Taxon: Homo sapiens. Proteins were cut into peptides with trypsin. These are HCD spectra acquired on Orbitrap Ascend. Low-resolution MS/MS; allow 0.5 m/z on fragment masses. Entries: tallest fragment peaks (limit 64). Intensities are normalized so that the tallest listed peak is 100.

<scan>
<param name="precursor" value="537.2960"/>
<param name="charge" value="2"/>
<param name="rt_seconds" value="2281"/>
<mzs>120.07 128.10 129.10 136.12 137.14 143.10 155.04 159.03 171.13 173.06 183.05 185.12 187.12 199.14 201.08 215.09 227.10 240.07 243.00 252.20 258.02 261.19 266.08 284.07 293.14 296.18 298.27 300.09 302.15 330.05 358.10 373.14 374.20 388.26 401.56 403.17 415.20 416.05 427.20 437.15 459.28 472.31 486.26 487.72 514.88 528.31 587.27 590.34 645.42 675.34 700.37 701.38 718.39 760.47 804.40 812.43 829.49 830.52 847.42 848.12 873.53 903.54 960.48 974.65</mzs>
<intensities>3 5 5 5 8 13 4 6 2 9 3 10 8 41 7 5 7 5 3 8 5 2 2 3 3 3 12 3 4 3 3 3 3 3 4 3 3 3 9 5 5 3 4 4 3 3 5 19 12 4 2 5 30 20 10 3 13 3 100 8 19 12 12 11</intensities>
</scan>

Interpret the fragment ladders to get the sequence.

A precursor at m/z 537.2960 with charge 2+ means a neutral mass of 1072.577 Da.

y series, read from the C-terminus, starting from water plus a proton (19.018):
y? 185.12: +166.10 = a gap of unknown composition
y? 298.27: +113.15 = L/I
y? 427.20: +128.93 = E
y? 590.34: +163.14 = Y
y? 718.39: +128.05 = K/Q
y? 847.42: +129.03 = E
y? 960.48: +113.06 = L/I
Interval from the last y ion to the full peptide (MH+): 113.10 = L/I

Reading, N- to C-terminus: LLE(K/Q)YEL<gap 166.10> (unresolved stretches are given as masses). I and L are not distinguished.

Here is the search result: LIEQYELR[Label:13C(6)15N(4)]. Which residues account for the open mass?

166.10 Da is R[Label:13C(6)15N(4)], whose residues add up to 166.109.
Its calculated mass is 1072.579 Da, and the precursor gives 1072.577.

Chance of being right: 99%
Peaks accounted for: y1 185.12 | y2 298.27 | y3 427.20 | y4 590.34 | y5 718.39 | y6 847.42 | y7 960.48 | b2 227.10 | y5-H2O 700.37 | y5-NH3 701.38 | y6-H2O 829.49 | a2 199.14 | precursor-H2O^2 528.31 | immonium Y 136.12 | y6-H2O M+1 830.52